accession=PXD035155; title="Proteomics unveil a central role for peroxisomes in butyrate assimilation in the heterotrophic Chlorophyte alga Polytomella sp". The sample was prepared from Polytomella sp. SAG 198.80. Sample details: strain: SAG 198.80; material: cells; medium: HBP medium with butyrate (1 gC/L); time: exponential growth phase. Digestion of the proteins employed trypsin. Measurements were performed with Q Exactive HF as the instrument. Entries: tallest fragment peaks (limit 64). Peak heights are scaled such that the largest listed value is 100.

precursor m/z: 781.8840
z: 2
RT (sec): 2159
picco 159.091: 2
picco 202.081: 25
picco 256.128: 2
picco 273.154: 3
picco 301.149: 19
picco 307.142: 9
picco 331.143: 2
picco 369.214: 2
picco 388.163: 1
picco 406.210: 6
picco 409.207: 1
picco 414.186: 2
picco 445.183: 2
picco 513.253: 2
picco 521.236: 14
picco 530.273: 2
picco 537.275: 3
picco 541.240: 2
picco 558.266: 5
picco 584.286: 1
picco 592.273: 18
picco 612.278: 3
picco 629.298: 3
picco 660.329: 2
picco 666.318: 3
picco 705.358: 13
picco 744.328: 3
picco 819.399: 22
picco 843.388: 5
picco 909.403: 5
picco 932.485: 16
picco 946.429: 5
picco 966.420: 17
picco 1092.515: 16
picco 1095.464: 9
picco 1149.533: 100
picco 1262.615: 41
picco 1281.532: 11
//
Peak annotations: y2 +C[Carbamidomethyl]K 307.14, y3 +V 406.21, y4 +D 521.24, y5 +A 592.27, y6 +L 705.36, y7 +N 819.40, y8 +L 932.49, y9 +C[Carbamidomethyl] 1092.52, y10 +G 1149.53, y11 +I 1262.62, b2 +SN 202.08, b3 +V 301.15, a3 273.15, internal IGC[Carbamidomethyl] 331.14, internal C[Carbamidomethyl]LN 388.16, internal GC[Carbamidomethyl]LN 445.18
Candidate: SNVIGC[Carbamidomethyl]LNLADVC[Carbamidomethyl]K, very strong
Modified residues: carbamidomethylation on C6 and carbamidomethylation on C13 | Calculated monoisotopic mass: 1561.7592 Da | Precursor error: -3.7 ppm | Intensity explained: 77% | Cleavages seen: 11 of 13 | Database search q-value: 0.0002 | From protein: RmlD-like substrate binding domain-containing protein (PPAR00522_LOCUS10480, A0A7S0YFU6) | Position in protein: 81-94 | Stretches of unproven order: S1-N2, C13-K14
Likely co-fragmented peptide: AGLGDKPC[Carbamidomethyl]FIWEGNEESFQR, charge 3, m/z 780.69; its peaks: y4 537.28, y5 666.32, y7 909.40, y8 966.42, y9 1095.46